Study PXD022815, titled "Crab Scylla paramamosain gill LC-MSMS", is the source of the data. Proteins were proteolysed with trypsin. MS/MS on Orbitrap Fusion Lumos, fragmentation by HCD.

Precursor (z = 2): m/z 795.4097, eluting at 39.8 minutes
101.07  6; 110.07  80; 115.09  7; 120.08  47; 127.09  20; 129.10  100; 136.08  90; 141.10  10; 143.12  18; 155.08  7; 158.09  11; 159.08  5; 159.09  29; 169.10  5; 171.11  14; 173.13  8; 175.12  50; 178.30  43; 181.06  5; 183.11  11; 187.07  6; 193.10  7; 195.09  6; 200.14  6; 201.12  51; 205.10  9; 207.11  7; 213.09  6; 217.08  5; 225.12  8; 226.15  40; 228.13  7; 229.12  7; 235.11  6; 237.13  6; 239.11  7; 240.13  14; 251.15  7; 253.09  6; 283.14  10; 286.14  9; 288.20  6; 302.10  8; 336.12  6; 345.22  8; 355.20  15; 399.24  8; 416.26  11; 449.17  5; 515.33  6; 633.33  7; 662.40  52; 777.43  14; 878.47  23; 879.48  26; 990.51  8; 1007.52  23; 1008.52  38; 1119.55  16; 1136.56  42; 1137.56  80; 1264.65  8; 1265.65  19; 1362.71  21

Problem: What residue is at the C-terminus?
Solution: Arginine, written R.

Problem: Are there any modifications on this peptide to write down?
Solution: No.

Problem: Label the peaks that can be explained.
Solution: [(120.08, "immonium F"), (158.09, "y1-NH3"), (175.12, "y1"), (201.12, "a2"), (228.13, "VAG internal"), (229.12, "b2"), (288.20, "y2"), (345.22, "y3"), (355.20, "PKE internal"), (399.24, "y4-NH3"), (416.26, "y4"), (515.33, "y5"), (662.40, "y6"), (777.43, "y7"), (878.47, "y8"), (1007.52, "y9"), (1136.56, "y10"), (1264.65, "y11")]

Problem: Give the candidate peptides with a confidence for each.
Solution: DIPKEETDFVAGLR
Estimated confidence: confident

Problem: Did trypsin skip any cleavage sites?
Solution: 1 skipped, after K4.